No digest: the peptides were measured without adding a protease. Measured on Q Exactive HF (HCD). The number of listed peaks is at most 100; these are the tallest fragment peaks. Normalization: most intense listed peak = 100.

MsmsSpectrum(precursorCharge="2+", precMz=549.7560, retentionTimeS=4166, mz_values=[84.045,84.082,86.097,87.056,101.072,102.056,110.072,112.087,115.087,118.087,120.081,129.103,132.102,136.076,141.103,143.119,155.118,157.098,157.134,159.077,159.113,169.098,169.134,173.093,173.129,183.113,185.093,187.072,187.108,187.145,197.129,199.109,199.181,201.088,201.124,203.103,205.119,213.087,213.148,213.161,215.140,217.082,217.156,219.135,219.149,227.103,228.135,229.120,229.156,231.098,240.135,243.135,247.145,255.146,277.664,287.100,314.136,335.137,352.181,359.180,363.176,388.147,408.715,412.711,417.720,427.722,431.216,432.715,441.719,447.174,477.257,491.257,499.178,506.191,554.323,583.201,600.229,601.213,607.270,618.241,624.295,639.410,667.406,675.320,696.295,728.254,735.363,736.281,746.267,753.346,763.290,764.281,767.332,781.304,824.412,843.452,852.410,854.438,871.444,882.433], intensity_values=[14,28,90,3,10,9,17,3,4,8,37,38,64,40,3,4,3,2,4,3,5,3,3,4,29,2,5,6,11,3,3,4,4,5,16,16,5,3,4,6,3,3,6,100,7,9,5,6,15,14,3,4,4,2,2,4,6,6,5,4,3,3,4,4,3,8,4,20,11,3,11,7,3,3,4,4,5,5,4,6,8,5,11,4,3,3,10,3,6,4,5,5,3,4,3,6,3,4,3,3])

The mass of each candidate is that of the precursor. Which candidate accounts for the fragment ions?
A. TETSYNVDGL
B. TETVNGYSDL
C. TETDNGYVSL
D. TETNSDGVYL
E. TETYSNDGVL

Option: C; peptide: TETDNGYVSL. Matching the b and y ions to the spectrum gives 3 for A, 3 for B, 6 for C, 2 for D and 3 for E.

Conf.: almost certain, 99%
Marked peaks: 84.045 = imm(E-H2O) | 86.097 = imm(L/I) | 87.056 = imm(N) | 102.056 = imm(E) | 132.102 = y1+ | 136.076 = imm(Y) | 159.113 = int VS-CO | 169.098 = int VS-H2O | 187.108 = int VS | 201.124 = y2-H2O+ | 203.103 = a2+ | 213.087 = b2-H2O+ | 217.082 = int TD | 219.135 = y2+ | 231.098 = b2+ | 287.100 = int DNG | 314.136 = b3-H2O+ | 335.137 = int NGY | 388.147 = int TDNG | 447.174 = b4+ | 600.229 = b6-H2O+ | 601.213 = b6-NH3+ | 618.241 = b6+ | 763.290 = b7-H2O+ | 764.281 = b7-NH3+ | 781.304 = b7+